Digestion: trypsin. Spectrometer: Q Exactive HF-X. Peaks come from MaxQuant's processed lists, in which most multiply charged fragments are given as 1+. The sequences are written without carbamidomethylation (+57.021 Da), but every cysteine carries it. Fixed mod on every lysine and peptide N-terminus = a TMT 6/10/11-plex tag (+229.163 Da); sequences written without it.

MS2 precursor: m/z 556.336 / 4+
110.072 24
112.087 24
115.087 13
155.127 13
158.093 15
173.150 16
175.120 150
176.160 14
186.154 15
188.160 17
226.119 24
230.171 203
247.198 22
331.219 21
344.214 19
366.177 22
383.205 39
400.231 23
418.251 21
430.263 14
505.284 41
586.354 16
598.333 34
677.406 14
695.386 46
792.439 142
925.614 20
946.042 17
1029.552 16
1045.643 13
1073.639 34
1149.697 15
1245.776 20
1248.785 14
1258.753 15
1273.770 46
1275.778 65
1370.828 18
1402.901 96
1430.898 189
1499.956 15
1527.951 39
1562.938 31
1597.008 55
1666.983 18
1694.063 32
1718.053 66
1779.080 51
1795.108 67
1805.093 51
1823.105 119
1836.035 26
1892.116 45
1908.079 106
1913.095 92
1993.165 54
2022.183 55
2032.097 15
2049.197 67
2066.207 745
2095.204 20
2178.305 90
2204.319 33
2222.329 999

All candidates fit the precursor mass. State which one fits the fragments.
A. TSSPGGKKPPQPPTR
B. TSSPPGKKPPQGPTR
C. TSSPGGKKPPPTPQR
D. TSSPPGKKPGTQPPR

C (TSSPGGKKPPPTPQR).

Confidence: 0.99
What each peak is: 175.120 [y1], 400.231 [y3], 598.333 [y5], 695.386 [y6], 792.439 [y7], 1149.697 [y8], 1718.053 [y12], 1805.093 [y13], 1892.116 [y14], 331.219 [b1], 418.251 [b2], 505.284 [b3], 1073.639 [b7], 1430.898 [b8], 1527.951 [b9], 1823.105 [b12], 158.093 [y1-NH3], 383.205 [y3-NH3], 1045.643 [a7], 1402.901 [a8], 1499.956 [a9], 1795.108 [a12], 2222.329 [parent], 112.087 [imm(R-NH3)], 230.171 [intact tag]